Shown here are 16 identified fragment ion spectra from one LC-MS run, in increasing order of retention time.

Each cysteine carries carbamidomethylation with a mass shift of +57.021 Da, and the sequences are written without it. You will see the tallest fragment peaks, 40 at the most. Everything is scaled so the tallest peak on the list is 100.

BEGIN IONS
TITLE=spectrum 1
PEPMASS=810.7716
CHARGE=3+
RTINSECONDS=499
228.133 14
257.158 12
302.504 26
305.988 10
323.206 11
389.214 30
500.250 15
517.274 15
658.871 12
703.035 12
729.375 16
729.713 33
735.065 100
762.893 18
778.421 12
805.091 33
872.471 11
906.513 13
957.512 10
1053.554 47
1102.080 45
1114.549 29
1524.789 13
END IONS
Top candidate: VGAPPKNNKPANKNQNQIQNQK (0.90)
Ions assigned: 1053.554 -> y18++; 1102.080 -> y19++; 805.091 -> p-NH3+++; 389.214 -> y3; 1114.549 -> y9; 762.893 -> y13++; 500.250 -> y4-NH3; 517.274 -> y4; 228.133 -> b3; 1524.789 -> y13; 906.513 -> b9; 257.158 -> y2-H2O; 778.421 -> b8; 658.871 -> b13++; 872.471 -> y7; 323.206 -> int. PPK; 957.512 -> b18++

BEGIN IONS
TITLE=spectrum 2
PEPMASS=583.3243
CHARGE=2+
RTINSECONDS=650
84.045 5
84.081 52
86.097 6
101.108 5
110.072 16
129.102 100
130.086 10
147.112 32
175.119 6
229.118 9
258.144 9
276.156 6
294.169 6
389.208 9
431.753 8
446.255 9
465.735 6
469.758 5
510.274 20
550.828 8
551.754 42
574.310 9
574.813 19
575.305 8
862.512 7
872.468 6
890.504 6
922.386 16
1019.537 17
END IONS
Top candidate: HRIGQQGLEK (0.99)
Ions assigned: 129.102 -> y1-H2O; 84.081 -> immonium K-NH3; 147.112 -> y1; 510.274 -> b9++; 574.813 -> p-NH3++; 1019.537 -> b9; 110.072 -> immonium H; 130.086 -> y1-NH3; 574.310 -> y5; 389.208 -> b7++; 446.255 -> y4; 258.144 -> y2-H2O; 575.305 -> b5-NH3; 890.504 -> b8; 294.169 -> b2; 86.097 -> immonium L/I; 276.156 -> y2; 872.468 -> y8; 101.108 -> immonium K; 84.045 -> immonium E-H2O

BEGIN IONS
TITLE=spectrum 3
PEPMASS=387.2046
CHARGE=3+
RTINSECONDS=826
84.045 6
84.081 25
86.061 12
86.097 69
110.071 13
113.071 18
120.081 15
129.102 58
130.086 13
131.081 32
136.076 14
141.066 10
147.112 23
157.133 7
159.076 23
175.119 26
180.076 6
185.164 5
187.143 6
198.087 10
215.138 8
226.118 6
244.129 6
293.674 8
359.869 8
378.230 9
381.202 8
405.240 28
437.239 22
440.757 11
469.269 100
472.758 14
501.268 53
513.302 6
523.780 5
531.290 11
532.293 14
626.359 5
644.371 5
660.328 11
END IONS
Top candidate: GTGAGM[+15.9949]RGPLAR (0.90)
Ions assigned: 469.269 -> y10-CH4SO++; 86.097 -> immonium L/I; 501.268 -> y10++; 131.081 -> a2; 405.240 -> y8-CH4SO++; 175.119 -> y1; 159.076 -> b2; 437.239 -> y8++; 472.758 -> y9++; 440.757 -> y9-CH4SO++; 141.066 -> b2-H2O; 198.087 -> b3-H2O; 381.202 -> p-H2O+++

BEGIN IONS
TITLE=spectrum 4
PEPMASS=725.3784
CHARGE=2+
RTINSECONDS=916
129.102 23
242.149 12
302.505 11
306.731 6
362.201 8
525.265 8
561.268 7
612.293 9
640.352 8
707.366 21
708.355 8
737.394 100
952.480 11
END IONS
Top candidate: IQQQSQPPPPSSR (0.90)
Ions assigned: 737.394 -> y7; 242.149 -> b2; 952.480 -> y9; 640.352 -> y6

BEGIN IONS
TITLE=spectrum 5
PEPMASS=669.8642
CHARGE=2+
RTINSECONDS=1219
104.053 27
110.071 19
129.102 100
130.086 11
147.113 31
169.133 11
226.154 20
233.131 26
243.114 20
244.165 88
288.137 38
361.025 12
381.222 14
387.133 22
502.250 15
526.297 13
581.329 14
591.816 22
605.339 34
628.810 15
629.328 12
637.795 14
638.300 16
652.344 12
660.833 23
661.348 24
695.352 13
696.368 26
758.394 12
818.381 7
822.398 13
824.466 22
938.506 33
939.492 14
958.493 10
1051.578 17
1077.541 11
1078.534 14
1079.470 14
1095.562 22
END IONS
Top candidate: GVMLNKDVTHPK (0.99)
Ions assigned: 129.102 -> a2; 244.165 -> y2; 288.137 -> b3; 938.506 -> y8; 147.113 -> y1; 104.053 -> immonium M; 696.368 -> y6; 661.348 -> p-NH3++; 1095.562 -> b10; 591.816 -> y10++; 824.466 -> y7; 226.154 -> y2-H2O; 110.071 -> immonium H; 1051.578 -> y9; 381.222 -> y3; 1078.534 -> b10-NH3; 526.297 -> y9++; 758.394 -> b7; 1077.541 -> b10-H2O; 130.086 -> y1-NH3; 958.493 -> b9

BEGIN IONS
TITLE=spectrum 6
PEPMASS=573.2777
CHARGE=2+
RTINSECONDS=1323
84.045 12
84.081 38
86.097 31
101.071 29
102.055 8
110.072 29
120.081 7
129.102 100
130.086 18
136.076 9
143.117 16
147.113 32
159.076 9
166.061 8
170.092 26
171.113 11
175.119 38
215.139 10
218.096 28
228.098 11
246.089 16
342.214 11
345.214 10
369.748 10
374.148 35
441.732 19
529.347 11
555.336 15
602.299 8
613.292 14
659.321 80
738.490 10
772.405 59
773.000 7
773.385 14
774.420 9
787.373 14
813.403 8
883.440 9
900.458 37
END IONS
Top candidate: NMQLGGNANAR (0.99)
Ions assigned: 659.321 -> y7; 772.405 -> y8; 175.119 -> y1; 900.458 -> y9; 374.148 -> b3; 86.097 -> immonium L/I; 101.071 -> immonium Q; 218.096 -> a2; 246.089 -> b2; 84.045 -> immonium Q-NH3; 883.440 -> y9-NH3; 602.299 -> y6

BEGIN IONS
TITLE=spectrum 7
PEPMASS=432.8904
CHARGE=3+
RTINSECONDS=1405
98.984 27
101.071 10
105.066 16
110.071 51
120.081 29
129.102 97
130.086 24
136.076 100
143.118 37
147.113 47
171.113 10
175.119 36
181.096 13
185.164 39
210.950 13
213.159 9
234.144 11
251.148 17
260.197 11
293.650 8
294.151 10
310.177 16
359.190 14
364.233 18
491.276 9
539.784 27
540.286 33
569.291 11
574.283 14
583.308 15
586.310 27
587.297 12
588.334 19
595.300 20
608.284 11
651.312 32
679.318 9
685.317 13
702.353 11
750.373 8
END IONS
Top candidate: IHNSYVATTYK (0.90)
Ions assigned: 136.076 -> immonium Y; 129.102 -> y1-H2O; 110.071 -> immonium H; 147.113 -> y1; 130.086 -> y1-NH3; 251.148 -> b2; 310.177 -> y2; 583.308 -> y5

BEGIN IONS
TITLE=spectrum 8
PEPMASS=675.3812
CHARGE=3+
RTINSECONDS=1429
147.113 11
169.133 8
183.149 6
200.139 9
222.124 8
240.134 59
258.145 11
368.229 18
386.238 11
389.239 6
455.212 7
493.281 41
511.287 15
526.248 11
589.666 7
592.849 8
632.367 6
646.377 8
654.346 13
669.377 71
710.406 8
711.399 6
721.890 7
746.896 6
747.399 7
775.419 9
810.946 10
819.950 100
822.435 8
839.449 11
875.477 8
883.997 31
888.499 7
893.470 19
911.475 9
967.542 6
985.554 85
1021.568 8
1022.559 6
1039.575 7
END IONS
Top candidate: EKKPVEEAKPLEKELEK (0.99)
Ions assigned: 819.950 -> y14++; 985.554 -> y8; 669.377 -> p-H2O+++; 240.134 -> b2-H2O; 493.281 -> y8++; 883.997 -> y15++; 893.470 -> b8-H2O; 368.229 -> b3-H2O; 511.287 -> b9-H2O++; 654.346 -> int. PVEEAK; 147.113 -> y1; 258.145 -> b2; 386.238 -> b3; 526.248 -> int. PVEEA; 810.946 -> y14-H2O++; 775.419 -> y6; 911.475 -> b8; 200.139 -> int. AK; 875.477 -> y15-NH3++; 1021.568 -> b9-H2O; 822.435 -> b7-H2O; 710.406 -> int. PLEKEL; 592.849 -> y10++; 646.377 -> y5; 721.890 -> y12++; 1039.575 -> b9; 589.666 -> y15+++; 455.212 -> int. PVEE; 888.499 -> y7; 1022.559 -> b9-NH3; 632.367 -> y16+++; 967.542 -> y8-H2O; 389.239 -> y3; 711.399 -> b6

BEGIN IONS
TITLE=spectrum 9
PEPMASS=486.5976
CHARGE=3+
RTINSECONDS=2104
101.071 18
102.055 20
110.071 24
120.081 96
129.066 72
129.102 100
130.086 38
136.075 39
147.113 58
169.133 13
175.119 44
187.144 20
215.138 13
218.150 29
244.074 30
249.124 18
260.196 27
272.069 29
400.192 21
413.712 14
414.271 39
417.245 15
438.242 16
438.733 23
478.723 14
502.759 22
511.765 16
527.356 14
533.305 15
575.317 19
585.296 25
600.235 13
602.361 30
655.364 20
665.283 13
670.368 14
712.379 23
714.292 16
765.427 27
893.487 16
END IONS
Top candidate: QCTLDANKLPVAK (0.90)
Ions assigned: 129.102 -> y1-H2O; 147.113 -> y1; 414.271 -> y4; 130.086 -> y1-NH3; 272.069 -> b2-NH3; 218.150 -> y2; 101.071 -> a1; 527.356 -> y5; 600.235 -> b5-H2O
Likely co-fragmented peptide: ECFEQYGKIER [z=3] - 175.119 -> y1; 417.245 -> y3; 602.361 -> y5; 765.427 -> y6; 893.487 -> y7

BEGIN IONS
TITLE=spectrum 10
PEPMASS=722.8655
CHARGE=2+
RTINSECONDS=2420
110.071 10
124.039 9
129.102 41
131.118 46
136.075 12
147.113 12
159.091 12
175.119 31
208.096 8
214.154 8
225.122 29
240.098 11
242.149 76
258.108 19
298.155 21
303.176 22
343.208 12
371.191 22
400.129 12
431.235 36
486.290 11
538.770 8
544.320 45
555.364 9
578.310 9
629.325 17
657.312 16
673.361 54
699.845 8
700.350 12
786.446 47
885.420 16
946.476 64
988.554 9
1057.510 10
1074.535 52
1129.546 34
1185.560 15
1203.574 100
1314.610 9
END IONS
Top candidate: LQEQCLELQQR (0.99)
Ions assigned: 1203.574 -> y9; 242.149 -> b2; 946.476 -> y7; 673.361 -> y5; 1074.535 -> y8; 786.446 -> y6; 544.320 -> y4; 431.235 -> y3; 175.119 -> y1; 225.122 -> b2-NH3; 303.176 -> y2; 371.191 -> b3; 258.108 -> int. QE; 657.312 -> y10-H2O++; 1185.560 -> y9-H2O; 240.098 -> int. QE-H2O; 1057.510 -> y8-NH3; 1314.610 -> y10-NH3; 214.154 -> a2

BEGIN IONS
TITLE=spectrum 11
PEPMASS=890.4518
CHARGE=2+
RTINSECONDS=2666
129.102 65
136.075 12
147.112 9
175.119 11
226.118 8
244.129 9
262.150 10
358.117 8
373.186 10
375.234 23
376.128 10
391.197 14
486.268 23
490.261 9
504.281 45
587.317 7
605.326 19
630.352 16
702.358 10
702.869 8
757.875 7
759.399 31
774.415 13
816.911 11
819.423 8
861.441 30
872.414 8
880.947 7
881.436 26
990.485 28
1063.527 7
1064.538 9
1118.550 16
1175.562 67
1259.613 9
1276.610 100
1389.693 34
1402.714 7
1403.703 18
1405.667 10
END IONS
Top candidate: FDKLTGQESGNLDLSR (0.99)
Ions assigned: 1276.610 -> y12; 1175.562 -> y11; 504.281 -> b4; 1389.693 -> y13; 759.399 -> y14++; 861.441 -> y8; 990.485 -> y9; 881.436 -> p-H2O++; 486.268 -> b4-H2O; 375.234 -> y3; 605.326 -> b5; 1118.550 -> y10; 391.197 -> b3; 774.415 -> y7; 175.119 -> y1; 816.911 -> y15++; 262.150 -> y2; 373.186 -> b3-H2O; 1405.667 -> b13; 244.129 -> int. DK; 490.261 -> y4; 587.317 -> b5-H2O

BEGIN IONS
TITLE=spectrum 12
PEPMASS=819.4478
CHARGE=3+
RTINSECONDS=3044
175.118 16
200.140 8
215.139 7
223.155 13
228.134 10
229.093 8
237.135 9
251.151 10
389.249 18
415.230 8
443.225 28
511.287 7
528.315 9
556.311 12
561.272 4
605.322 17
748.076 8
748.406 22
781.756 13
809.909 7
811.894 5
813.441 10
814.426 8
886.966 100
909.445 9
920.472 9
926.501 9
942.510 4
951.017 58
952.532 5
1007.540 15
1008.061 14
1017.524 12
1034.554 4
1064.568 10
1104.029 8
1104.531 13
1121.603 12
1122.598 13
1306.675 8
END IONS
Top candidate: ITNNIKPVQQFRPSIDTDTIR (0.99)
Ions assigned: 886.966 -> y15++; 951.017 -> y16++; 443.225 -> b4; 389.249 -> y3; 605.322 -> y5; 175.118 -> y1; 1007.540 -> y17++; 781.756 -> y20+++; 1017.524 -> y9; 556.311 -> b5; 1121.603 -> y19++; 1064.568 -> y18++; 228.134 -> int. NI; 813.441 -> p-H2O+++; 926.501 -> b16++; 920.472 -> y8; 528.315 -> a5; 415.230 -> a4; 229.093 -> int. NN; 200.140 -> int. NI-CO; 215.139 -> b2; 942.510 -> y16-NH3++; 1034.554 -> b18++

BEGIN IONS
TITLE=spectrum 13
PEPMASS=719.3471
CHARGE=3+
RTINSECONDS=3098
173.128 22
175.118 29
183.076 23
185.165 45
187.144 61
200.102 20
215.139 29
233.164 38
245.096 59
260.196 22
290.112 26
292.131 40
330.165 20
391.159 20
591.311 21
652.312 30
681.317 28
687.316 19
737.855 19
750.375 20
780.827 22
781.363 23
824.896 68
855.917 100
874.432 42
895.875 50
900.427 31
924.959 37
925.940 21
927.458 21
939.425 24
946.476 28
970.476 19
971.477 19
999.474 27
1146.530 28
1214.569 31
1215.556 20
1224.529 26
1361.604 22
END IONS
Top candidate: GSYTVSSLFTDDDKNEHLK (0.90)
Ions assigned: 824.896 -> y14++; 874.432 -> y15++; 924.959 -> y16++; 1214.569 -> y10; 681.317 -> y11++; 290.112 -> b3-H2O; 781.363 -> y13++; 260.196 -> y2; 391.159 -> b4-H2O; 737.855 -> y12++

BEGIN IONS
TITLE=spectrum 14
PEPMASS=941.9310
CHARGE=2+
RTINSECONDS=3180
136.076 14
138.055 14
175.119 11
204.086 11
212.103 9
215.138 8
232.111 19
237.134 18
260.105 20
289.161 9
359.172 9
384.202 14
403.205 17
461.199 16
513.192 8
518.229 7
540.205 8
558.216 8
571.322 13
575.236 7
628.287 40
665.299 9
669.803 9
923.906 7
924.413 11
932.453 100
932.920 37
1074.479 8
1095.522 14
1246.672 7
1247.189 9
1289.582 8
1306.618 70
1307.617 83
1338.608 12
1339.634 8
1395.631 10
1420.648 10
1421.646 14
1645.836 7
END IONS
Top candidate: CVVEGPPACWVPHSCK (0.90)
Ions assigned: 628.287 -> y5; 932.920 -> p-H2O++; 260.105 -> b2; 232.111 -> a2; 1338.608 -> y11; 1395.631 -> y12; 359.172 -> b3; 669.803 -> y11++

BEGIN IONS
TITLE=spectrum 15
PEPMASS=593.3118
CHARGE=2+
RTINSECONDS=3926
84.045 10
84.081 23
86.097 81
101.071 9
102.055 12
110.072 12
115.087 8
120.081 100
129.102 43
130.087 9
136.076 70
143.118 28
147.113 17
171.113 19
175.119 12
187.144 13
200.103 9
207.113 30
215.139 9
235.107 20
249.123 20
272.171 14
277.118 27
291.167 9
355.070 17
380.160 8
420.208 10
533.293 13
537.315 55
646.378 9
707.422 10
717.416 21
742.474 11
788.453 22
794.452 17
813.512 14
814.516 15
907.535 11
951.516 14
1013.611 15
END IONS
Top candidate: FSYAAIIEGSK (0.99)
Ions assigned: 120.081 -> immonium F; 86.097 -> immonium L/I; 136.076 -> immonium Y; 129.102 -> y1-H2O; 207.113 -> a2; 84.081 -> immonium K-NH3; 788.453 -> y8; 717.416 -> y7; 235.107 -> b2; 147.113 -> y1; 951.516 -> y9; 533.293 -> y5; 102.055 -> immonium E; 420.208 -> y4; 84.045 -> immonium E-H2O; 646.378 -> y6; 291.167 -> y3; 130.087 -> y1-NH3; 380.160 -> b3-H2O

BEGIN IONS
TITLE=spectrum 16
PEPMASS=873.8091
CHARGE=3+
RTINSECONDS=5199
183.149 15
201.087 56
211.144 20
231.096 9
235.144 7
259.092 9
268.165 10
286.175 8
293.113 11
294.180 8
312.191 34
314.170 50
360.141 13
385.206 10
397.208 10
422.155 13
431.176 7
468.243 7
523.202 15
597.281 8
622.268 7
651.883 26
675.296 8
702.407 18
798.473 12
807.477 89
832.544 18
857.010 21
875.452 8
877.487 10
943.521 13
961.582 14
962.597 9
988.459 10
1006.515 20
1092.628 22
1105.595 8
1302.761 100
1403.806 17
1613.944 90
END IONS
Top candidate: AELATEEYVPLTPIMEGFVILRK (0.90)
Ions assigned: 1302.761 -> y11; 1613.944 -> y14; 807.477 -> y14++; 201.087 -> b2; 314.170 -> b3; 312.191 -> int. PLT; 651.883 -> y11++; 1092.628 -> y9; 857.010 -> y15++; 211.144 -> int. PL; 702.407 -> y12++; 832.544 -> y7; 1403.806 -> y12; 183.149 -> int. PL-CO; 523.202 -> int. TEEY; 961.582 -> y8; 360.141 -> int. TEE; 422.155 -> int. EEY; 798.473 -> y14-H2O++; 293.113 -> int. EY; 385.206 -> b4; 988.459 -> b9-H2O; 259.092 -> int. EE; 231.096 -> int. TE; 294.180 -> int. PLT-H2O; 286.175 -> a3; 597.281 -> b6-H2O; 431.176 -> int. ATEE; 468.243 -> b5-H2O

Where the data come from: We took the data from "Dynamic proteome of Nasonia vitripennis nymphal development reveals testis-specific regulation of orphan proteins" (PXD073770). Derived from Nasonia vitripennis. Digestion: trypsin. Source instrument: Q Exactive HF.